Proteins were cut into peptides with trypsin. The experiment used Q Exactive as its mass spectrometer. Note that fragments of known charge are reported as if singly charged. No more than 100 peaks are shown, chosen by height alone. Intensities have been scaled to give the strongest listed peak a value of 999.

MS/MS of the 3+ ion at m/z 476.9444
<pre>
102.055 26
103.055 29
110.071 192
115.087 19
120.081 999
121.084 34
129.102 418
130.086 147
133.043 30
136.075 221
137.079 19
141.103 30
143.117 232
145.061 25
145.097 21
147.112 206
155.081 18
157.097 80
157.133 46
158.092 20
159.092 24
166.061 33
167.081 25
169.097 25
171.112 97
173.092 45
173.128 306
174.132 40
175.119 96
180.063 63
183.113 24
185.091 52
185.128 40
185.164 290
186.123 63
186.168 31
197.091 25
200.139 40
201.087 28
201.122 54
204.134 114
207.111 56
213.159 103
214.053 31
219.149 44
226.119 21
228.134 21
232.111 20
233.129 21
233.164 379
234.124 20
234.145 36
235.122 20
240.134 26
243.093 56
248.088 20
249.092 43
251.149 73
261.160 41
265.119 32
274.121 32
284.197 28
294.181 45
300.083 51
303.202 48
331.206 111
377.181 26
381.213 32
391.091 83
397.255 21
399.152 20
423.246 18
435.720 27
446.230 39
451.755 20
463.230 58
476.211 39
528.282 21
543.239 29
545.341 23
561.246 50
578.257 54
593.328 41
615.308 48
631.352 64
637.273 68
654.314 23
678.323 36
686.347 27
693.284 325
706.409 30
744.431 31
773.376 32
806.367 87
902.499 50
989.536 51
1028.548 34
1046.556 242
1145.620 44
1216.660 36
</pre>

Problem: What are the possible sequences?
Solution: VIAVGSGTLK[Carbamidomethyl]DGVR [highly likely]

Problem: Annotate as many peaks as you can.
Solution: 175.119 [y1] | 331.206 [y3] | 446.230 [y4] | 631.352 [y5] | 744.431 [y6] | 423.246 [y7²⁺] | 902.499 [y8] | 451.755 [y8²⁺] | 989.536 [y9] | 1046.556 [y10] | 1145.620 [y11] | 1216.660 [y12] | 213.159 [b2] | 284.197 [b3] | 158.092 [y1-NH3] | 1028.548 [y10-H2O] | 185.164 [a2] | 186.168 [a2+i]

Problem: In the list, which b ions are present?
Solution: b2 and b3.

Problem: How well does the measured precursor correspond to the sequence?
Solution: The calculated value is m/z 476.9438, and the resulting error is +1.2 ppm.